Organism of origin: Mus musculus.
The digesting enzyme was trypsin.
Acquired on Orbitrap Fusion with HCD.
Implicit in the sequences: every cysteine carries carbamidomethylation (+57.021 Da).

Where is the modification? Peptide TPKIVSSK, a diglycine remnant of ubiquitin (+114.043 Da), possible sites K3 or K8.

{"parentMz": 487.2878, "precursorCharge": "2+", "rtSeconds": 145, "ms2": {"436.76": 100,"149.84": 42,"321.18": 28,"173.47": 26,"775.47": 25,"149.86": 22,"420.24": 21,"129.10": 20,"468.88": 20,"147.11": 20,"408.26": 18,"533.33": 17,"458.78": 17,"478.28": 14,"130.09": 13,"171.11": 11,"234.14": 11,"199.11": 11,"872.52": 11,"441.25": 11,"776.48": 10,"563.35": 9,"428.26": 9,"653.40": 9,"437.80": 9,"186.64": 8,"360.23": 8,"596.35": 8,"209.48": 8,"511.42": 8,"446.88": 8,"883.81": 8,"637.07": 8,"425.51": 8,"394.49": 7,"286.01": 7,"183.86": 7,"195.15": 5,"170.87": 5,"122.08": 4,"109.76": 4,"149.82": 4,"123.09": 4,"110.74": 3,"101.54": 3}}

TPK[+114.0429]IVSSK, with K3 as the site. The signal assigned to y1 at 147.11, y3 at 321.18 and y4 at 420.24 is compatible with K3 and not with K8.

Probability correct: 0.99
Peak annotations:
ion	m/z
y1-H2O	129.10
y1-NH3	130.09
y1	147.11
a2	171.11
b2	199.11
y2	234.14
y3	321.18
y4	420.24
y7-NH3++	428.26
y7++	436.76
b3	441.25
prec-H2O++	478.28
y5	533.33
b5	653.40
y6	775.47
y7	872.52